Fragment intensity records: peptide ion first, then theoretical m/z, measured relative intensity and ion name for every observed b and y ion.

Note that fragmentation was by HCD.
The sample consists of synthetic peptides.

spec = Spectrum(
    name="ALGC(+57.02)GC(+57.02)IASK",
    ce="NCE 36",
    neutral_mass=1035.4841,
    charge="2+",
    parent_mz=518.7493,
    peak_list=[(147.113,11,"y1"),(185.128,38,"b2"),(234.145,22,"y2"),(242.150,7,"b3"),(305.182,34,"y3"),(398.178,9,"y7^2+"),(402.181,8,"b4"),(418.266,12,"y4"),(578.297,6,"y5"),(619.233,6,"b6"),(635.318,49,"y6"),(795.349,16,"y7"),(852.370,100,"y8")]
)

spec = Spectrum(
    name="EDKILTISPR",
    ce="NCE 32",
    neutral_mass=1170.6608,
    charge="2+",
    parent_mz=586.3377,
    peak_list=[(175.119,3,"y1"),(245.077,1,"b2"),(272.172,5,"y2"),(359.204,14,"y3"),(373.172,8,"b3"),(464.303,11,"y8^2+"),(472.288,14,"y4"),(486.256,19,"b4"),(521.816,4,"y9^2+"),(573.336,55,"y5"),(599.340,4,"b5"),(686.420,100,"y6"),(700.388,1,"b6"),(799.504,38,"y7"),(813.472,1,"b7"),(900.504,1,"b8"),(927.599,3,"y8"),(1042.625,1,"y9")]
)

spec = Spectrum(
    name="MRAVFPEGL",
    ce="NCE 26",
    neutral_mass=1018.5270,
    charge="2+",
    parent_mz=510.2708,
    peak_list=[(132.102,17,"y1"),(189.123,49,"y2"),(288.149,2,"b2"),(303.165,2,"b5^2+"),(318.166,1,"y3"),(351.691,11,"b6^2+"),(359.186,1,"b3"),(415.219,39,"y4"),(416.213,11,"b7^2+"),(444.723,7,"b8^2+"),(458.254,17,"b4"),(562.287,10,"y5"),(605.323,100,"b5"),(702.376,1,"b6"),(831.418,81,"b7"),(888.440,33,"b8")]
)

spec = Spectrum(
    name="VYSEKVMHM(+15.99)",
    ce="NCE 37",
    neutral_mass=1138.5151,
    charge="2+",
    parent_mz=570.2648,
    peak_list=[(166.053,100,"y1"),(263.139,17,"b2"),(267.114,6,"y4^2+"),(303.112,38,"y2"),(331.162,3,"y5^2+"),(350.171,5,"b3"),(395.683,1,"y6^2+"),(434.153,21,"y3"),(439.199,9,"y7^2+"),(479.214,1,"b4"),(520.731,8,"y8^2+"),(533.221,13,"y4"),(607.309,9,"b5"),(661.316,11,"y5"),(706.377,5,"b6"),(790.359,5,"y6"),(837.417,2,"b7"),(877.391,25,"y7"),(1040.454,5,"y8")]
)

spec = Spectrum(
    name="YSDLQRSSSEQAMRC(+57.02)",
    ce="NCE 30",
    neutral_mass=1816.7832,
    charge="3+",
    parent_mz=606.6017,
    peak_list=[(179.048,12,"y1"),(251.103,15,"b2"),(335.150,5,"y2"),(366.130,9,"b3"),(382.190,2,"b6^2+"),(466.190,9,"y3"),(537.227,19,"y4"),(607.272,29,"b5"),(665.286,18,"y5"),(670.296,24,"y11^2+"),(726.838,31,"y12^2+"),(784.351,100,"y13^2+"),(794.328,4,"y6"),(820.378,3,"b14^2+"),(827.867,100,"y14^2+"),(881.360,5,"y7"),(937.437,2,"b8"),(1024.469,2,"b9"),(1153.512,4,"b10")]
)

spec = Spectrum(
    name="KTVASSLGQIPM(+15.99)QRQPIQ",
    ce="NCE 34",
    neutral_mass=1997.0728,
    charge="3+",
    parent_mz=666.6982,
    peak_list=[(147.076,100,"y1"),(260.160,12,"y2"),(357.213,9,"y3"),(400.255,6,"b4"),(487.287,8,"b5"),(507.263,28,"y8^2+"),(574.320,9,"b6"),(641.373,9,"y5"),(687.404,19,"b7"),(744.425,13,"b8"),(756.404,7,"y13^2+"),(769.432,12,"y6"),(821.441,11,"b15^2+"),(872.484,42,"b9"),(985.568,13,"b10"),(1013.520,40,"y8")]
)

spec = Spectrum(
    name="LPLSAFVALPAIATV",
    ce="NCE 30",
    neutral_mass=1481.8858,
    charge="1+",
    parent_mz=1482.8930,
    peak_list=[(211.144,13,"b2"),(324.228,16,"b3"),(482.297,22,"b5"),(571.345,49,"y6"),(629.366,28,"b6"),(728.434,41,"b7"),(799.471,100,"b8"),(912.555,30,"b9"),(1080.645,19,"b11")]
)

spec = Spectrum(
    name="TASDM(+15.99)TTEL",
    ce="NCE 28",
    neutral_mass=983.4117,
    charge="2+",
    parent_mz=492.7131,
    peak_list=[(132.102,100,"y1"),(173.092,34,"b2"),(261.145,7,"y2"),(463.240,5,"y4"),(522.186,11,"b5"),(623.234,7,"b6"),(853.324,12,"b8")]
)

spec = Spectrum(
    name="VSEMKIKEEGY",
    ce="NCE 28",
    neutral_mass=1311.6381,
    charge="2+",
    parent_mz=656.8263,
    peak_list=[(182.081,28,"y1"),(187.108,33,"b2"),(239.103,22,"y2"),(316.150,29,"b3"),(447.191,13,"b4"),(497.188,8,"y4"),(499.255,22,"y8^2+"),(537.779,24,"b9^2+"),(563.776,23,"y9^2+"),(566.289,22,"b10^2+"),(575.286,31,"b5"),(607.292,100,"y10^2+"),(625.283,43,"y5"),(688.370,20,"b6"),(738.367,36,"y6"),(866.462,52,"y7"),(945.507,22,"b8"),(997.502,45,"y8"),(1074.550,7,"b9"),(1126.545,32,"y9"),(1131.571,10,"b10"),(1213.577,22,"y10")]
)

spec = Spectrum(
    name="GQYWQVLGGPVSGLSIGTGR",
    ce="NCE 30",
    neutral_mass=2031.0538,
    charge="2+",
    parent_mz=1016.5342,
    peak_list=[(175.119,7,"y1"),(186.087,4,"b2"),(232.140,6,"y2"),(333.188,3,"y3"),(349.151,5,"b3"),(390.210,27,"y4"),(503.294,6,"y5"),(535.230,14,"b4"),(590.326,20,"y6"),(663.289,15,"b5"),(685.394,3,"y15^2+"),(703.410,4,"y7"),(760.431,15,"y8"),(762.357,14,"b6"),(847.463,23,"y9"),(875.441,11,"b7"),(932.462,5,"b8"),(1043.584,36,"y11"),(1100.606,33,"y12"),(1157.627,100,"y13"),(1270.711,74,"y14"),(1369.780,29,"y15"),(1497.838,15,"y16")]
)

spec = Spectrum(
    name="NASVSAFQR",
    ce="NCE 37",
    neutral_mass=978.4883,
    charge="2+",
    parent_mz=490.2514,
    peak_list=[(175.119,27,"y1"),(186.087,39,"b2"),(273.119,7,"b3"),(303.178,11,"y2"),(450.246,15,"y3"),(521.283,22,"y4"),(608.315,100,"y5"),(707.383,44,"y6"),(794.416,96,"y7"),(865.453,9,"y8")]
)

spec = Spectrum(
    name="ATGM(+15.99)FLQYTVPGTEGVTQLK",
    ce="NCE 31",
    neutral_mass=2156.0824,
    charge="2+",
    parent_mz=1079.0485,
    peak_list=[(147.113,2,"y1"),(230.114,6,"b3"),(260.197,3,"y2"),(377.149,9,"b4"),(388.255,2,"y3"),(489.303,16,"y4"),(524.217,7,"b5"),(588.372,3,"y5"),(637.301,8,"b6"),(645.393,11,"y6"),(760.901,3,"y14^2+"),(765.360,6,"b7"),(774.436,5,"y7"),(875.483,7,"y8"),(928.423,3,"b8"),(932.505,6,"y9"),(1029.557,100,"y10"),(1043.530,1,"y19^2+"),(1128.626,12,"y11"),(1229.674,15,"y12"),(1392.737,14,"y13"),(1520.796,8,"y14"),(1633.880,3,"y15")]
)

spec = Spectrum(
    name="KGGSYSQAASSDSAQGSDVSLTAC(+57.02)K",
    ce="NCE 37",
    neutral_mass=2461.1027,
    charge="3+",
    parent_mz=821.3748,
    peak_list=[(147.113,21,"y1"),(186.124,2,"b2"),(243.145,3,"b3"),(307.143,100,"y2"),(330.177,5,"b4"),(354.669,7,"b7^2+"),(378.181,72,"y3"),(390.188,21,"b8^2+"),(425.706,11,"b9^2+"),(469.222,14,"b10^2+"),(479.228,96,"y4"),(493.241,24,"b5"),(570.252,5,"b12^2+"),(580.273,18,"b6"),(583.280,2,"y11^2+"),(592.312,31,"y5"),(613.768,8,"b13^2+"),(649.286,4,"b14^2+"),(679.344,87,"y6"),(708.331,49,"b7"),(741.826,4,"b16^2+"),(763.344,4,"y15^2+"),(778.413,34,"y7"),(779.368,70,"b8"),(850.405,74,"b9"),(892.390,3,"b19^2+"),(893.440,19,"y8"),(937.437,27,"b10"),(980.472,23,"y9"),(1024.469,6,"b11"),(1037.493,75,"y10"),(1139.496,23,"b12"),(1165.552,10,"y11"),(1226.528,11,"b13"),(1236.589,7,"y12"),(1297.566,10,"b14"),(1323.621,4,"y13")]
)